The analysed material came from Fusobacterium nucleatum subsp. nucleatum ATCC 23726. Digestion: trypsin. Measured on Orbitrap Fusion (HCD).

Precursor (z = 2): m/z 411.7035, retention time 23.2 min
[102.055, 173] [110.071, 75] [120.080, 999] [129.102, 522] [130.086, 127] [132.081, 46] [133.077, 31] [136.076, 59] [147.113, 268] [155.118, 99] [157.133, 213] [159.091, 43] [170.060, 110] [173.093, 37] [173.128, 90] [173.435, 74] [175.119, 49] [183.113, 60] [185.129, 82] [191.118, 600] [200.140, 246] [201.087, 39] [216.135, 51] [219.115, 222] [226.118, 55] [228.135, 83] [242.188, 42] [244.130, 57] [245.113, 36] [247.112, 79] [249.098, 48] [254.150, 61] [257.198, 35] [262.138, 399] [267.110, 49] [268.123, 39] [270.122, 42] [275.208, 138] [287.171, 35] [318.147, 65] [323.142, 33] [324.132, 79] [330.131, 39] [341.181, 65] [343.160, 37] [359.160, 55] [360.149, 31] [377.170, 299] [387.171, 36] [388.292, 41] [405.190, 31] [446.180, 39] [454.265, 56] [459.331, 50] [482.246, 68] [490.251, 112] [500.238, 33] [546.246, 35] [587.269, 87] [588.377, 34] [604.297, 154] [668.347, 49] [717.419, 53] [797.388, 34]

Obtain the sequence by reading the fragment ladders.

The precursor, m/z 411.7035 with charge state 2+, has neutral mass 821.392 Da.

Beginning at water plus a proton (19.018), read the y ions from the C-terminus:
y1 147.113: +128.095 = K
y2 262.138: +115.025 = D
y3 377.170: +115.032 = D
y4 490.251: +113.081 = L/I
y5 604.297: +114.046 = N
Step from the final y ion to the whole peptide (MH+): 218.10 = a gap that may be A + F (this step gives no order)

The steps fix [218.10 Da]NLDDK, where a mass stands for residues that they leave open. Each L may be isoleucine.

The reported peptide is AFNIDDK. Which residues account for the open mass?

Gap 218.10 -> AF (218.106)
Peptide mass: 821.392 Da (calculated).

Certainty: 98%
Assigned peaks:
* 120.080 = F immonium
* 129.102 = y1-H2O
* 130.086 = y1-NH3
* 147.113 = y1
* 191.118 = a2
* 200.140 = internal NI-CO
* 219.115 = b2
* 228.135 = internal NI
* 244.130 = y2-H2O
* 245.113 = y2-NH3
* 262.138 = y2
* 343.160 = internal NID
* 359.160 = y3-H2O
* 377.170 = y3
* 490.251 = y4
* 587.269 = y5-NH3
* 604.297 = y5